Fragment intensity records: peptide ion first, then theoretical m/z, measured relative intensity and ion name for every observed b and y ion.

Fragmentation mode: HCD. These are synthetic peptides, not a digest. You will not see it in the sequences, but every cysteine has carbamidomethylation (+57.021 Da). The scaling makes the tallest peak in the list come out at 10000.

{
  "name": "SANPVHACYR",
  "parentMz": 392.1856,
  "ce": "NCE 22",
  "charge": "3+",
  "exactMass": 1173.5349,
  "Mz": [508.740,451.719,159.076,706.309,353.658,544.259,569.250,403.192,498.213,805.377,273.119],
  "int": [10000,6899,3000,2300,1801,1400,1200,700,300,300,200],
  "ion": ["y8++","y7++","b2","y5","y5++","y9++","y4","y6++","y3","y6","b3"]
}

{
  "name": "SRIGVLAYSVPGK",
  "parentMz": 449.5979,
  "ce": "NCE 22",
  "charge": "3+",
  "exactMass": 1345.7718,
  "Mz": [650.351,301.187,513.314,487.287,697.436,626.398,721.388,325.679,349.221,400.255,313.703,361.198,430.753,417.740,860.499,414.246,474.269,204.134,834.472,147.113,257.161,572.330,947.531,244.140],
  "int": [10000,9302,8301,8198,8101,7598,5601,4399,2400,2100,1600,900,700,600,600,500,500,400,400,300,300,300,300,200],
  "ion": ["y6","y3","b5","y5","b7","b6","y7","y6++","b7++","y4","b6++","y7++","b8++","y8++","b8","b4","b9++","y2","y8","y1","b5++","b11++","b9","b2"]
}

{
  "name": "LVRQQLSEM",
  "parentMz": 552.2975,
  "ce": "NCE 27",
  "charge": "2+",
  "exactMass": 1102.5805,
  "Mz": [738.462,825.494,954.537,150.058,625.378,891.435,366.133,413.251,477.772,279.101,313.193,369.735,369.261,213.160,497.319,990.504,479.217,735.334,607.276],
  "int": [10000,8501,7402,6099,4900,2900,2100,1899,1899,1801,1400,1200,1000,900,800,600,500,200,100],
  "ion": ["b6","b7","b8","y1","b5","y7","y3","b7++","b8++","y2","b5++","b6++","b3","b2","b4","y8","y4","y6","y5"]
}

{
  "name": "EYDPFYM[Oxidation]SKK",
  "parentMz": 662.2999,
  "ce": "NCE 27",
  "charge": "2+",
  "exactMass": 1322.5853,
  "Mz": [458.733,916.460,516.247,1031.487,672.339,819.407,408.140,597.779,509.275,293.113,147.113,362.240,275.208,410.207,962.360],
  "int": [10000,7900,2700,2600,1400,900,800,800,700,600,500,500,200,100,100],
  "ion": ["y7++","y7","y8++","y8","y5","y6","b3","y9++","y4","b2","y1","y3","y2","y6++","b7"]
}

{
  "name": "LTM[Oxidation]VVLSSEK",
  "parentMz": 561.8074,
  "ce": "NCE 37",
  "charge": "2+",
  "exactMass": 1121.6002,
  "Mz": [662.372,450.219,563.304,761.440,363.187,147.113,215.139,908.476,276.155,362.174,461.243,1009.523,454.742,560.311,505.265],
  "int": [10000,9399,9102,8999,4600,3201,2600,2500,1700,1700,800,700,400,400,300],
  "ion": ["y6","y4","y5","y7","y3","y1","b2","y8","y2","b3","b4","y9","y8++","b5","y9++"]
}

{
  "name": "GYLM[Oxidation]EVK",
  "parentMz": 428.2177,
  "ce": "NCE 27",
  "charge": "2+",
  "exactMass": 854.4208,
  "Mz": [635.343,522.259,221.092,318.175,147.113,246.181,399.707,375.224,334.176],
  "int": [10000,3601,2300,1500,1100,1100,800,700,400],
  "ion": ["y5","y4","b2","y5++","y1","y2","y6++","y3","b3"]
}

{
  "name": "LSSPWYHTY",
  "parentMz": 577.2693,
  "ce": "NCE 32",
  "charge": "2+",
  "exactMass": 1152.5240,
  "Mz": [433.695,866.383,420.188,583.251,769.330,953.415,201.123,1040.447,283.129,182.081,477.211,385.169],
  "int": [10000,9302,8501,5200,4399,3999,3799,3601,2700,2000,1400,400],
  "ion": ["y6++","y6","y3","y4","y5","y7","b2","y8","y2","y1","y7++","y5++"]
}

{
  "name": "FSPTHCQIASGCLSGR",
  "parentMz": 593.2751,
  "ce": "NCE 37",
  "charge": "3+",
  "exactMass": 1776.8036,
  "Mz": [736.341,807.378,649.309,1208.551,235.108,319.172,432.257,920.462,1048.520,673.309,592.287,772.359,858.356,175.119,232.140,429.682,730.298,815.875,971.440,296.647,1345.610,570.267,723.832],
  "int": [10000,8398,4500,3201,2500,2500,2400,2300,2000,1801,1700,1500,1500,1300,600,400,400,400,400,300,200,100,100],
  "ion": ["y7","y8","y6","y11","b2","y3","y4","y9","y10","y12++","y5","y14++","b7","y1","y2","b7++","b6","y15++","b8","y5++","y12","b5","y13++"]
}

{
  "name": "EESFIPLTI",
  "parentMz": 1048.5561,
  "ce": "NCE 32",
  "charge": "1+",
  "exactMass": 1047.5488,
  "Mz": [443.286,233.150,346.124,259.092,493.193,346.234,556.370,606.277,703.330,132.102],
  "int": [10000,6401,4199,2400,2100,700,700,500,300,200],
  "ion": ["y4","y2","b3","b2","b4","y3","y5","b5","b6","y1"]
}

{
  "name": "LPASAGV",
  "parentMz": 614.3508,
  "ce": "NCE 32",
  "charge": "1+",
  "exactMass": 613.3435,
  "Mz": [501.267,282.181,211.144,369.213,440.250,175.108,333.177,497.272,404.214,246.145],
  "int": [10000,5098,4800,4399,3999,1801,1700,1700,800,600],
  "ion": ["y6","b3","b2","b4","b5","y2","y4","b6","y5","y3"]
}